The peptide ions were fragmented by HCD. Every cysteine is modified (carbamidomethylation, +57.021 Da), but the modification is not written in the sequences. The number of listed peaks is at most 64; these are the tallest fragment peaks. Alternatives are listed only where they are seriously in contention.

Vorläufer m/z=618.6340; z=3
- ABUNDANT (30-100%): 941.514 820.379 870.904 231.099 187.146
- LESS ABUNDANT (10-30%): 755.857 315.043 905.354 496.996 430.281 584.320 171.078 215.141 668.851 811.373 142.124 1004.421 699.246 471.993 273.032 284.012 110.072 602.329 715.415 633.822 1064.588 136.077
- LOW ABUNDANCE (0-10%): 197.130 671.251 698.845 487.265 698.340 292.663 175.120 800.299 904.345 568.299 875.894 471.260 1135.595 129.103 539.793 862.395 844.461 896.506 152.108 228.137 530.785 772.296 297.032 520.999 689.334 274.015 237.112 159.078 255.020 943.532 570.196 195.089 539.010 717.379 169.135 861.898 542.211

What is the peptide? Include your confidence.
- LTEDEMGHPEIGDAIAR	99%

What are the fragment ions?
immonium H: 110.072
y1: 175.120
a2: 187.146
int(GH): 195.089
b2-H2O: 197.130
b2: 215.141
int(TE): 231.099
y6-H2O²⁺: 292.663
y4: 430.281
y9²⁺: 471.260
y10-H2O²⁺: 530.785
y10²⁺: 539.793
y11²⁺: 568.299
y6-H2O: 584.320
y6: 602.329
y12²⁺: 633.822
y13-H2O²⁺: 689.334
y13²⁺: 698.340
y13²⁺ M+1: 698.845
y7: 715.415
y14²⁺: 755.857
y15-H2O²⁺: 811.373
y15²⁺: 820.379
y8: 844.461
y16-H2O²⁺: 861.898
y16-NH3²⁺: 862.395
y16²⁺: 870.904
y9: 941.514
y11: 1135.595

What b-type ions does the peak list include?
b2.

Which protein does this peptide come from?
Farnesyl pyrophosphate synthase (FDPS, P14324), residues 94 to 110.